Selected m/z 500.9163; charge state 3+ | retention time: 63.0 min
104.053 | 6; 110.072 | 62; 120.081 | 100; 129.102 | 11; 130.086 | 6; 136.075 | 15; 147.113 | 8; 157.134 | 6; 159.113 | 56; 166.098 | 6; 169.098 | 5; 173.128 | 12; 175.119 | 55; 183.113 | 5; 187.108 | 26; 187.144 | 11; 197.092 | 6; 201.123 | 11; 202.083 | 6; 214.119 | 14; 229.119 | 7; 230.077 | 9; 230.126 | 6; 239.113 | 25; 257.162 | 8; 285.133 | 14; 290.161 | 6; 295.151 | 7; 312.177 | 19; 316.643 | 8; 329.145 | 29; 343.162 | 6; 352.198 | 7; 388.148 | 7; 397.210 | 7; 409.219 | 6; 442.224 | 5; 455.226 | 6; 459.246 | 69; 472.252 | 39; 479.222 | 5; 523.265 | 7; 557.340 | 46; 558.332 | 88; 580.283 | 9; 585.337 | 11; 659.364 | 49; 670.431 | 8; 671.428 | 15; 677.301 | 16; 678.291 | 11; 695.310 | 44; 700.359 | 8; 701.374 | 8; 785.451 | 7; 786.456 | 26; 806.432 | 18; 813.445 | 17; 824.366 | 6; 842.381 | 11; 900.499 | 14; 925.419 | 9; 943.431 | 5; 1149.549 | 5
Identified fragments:
- y1, 175.119
- y2, 312.177
- y3, 459.246
- y3++, 230.126
- y5, 659.364
- y6, 806.432
- y10, 1149.549
- b2, 239.113
- b3, 352.198
- b4, 409.219
- b5, 523.265
- b6, 580.283
- b7, 695.310
- b8, 842.381
- b9, 943.431
- y2-NH3, 295.151
- y3-NH3, 442.224
- b7-H2O, 677.301
- b7-NH3, 678.291
- b8-H2O, 824.366
- b9-H2O, 925.419
- TV-CO internal, 173.128
- TV-H2O internal, 183.113
- TV internal, 201.123
- FH internal, 285.133
- imm(H), 110.072
- imm(F), 120.081
Suggested sequence: HTLGNGDFTVFHR, confident
Calculated mass: 1499.7270 Da | Mass error: +0.1 ppm | Share of listed intensity explained: 51% | Bond coverage: 11 of 12 | Neutral mass: 1499.727 Da | Order taken from the database: H1-T2

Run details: Proteins were proteolysed with trypsin. Which fragmentation method? HCD.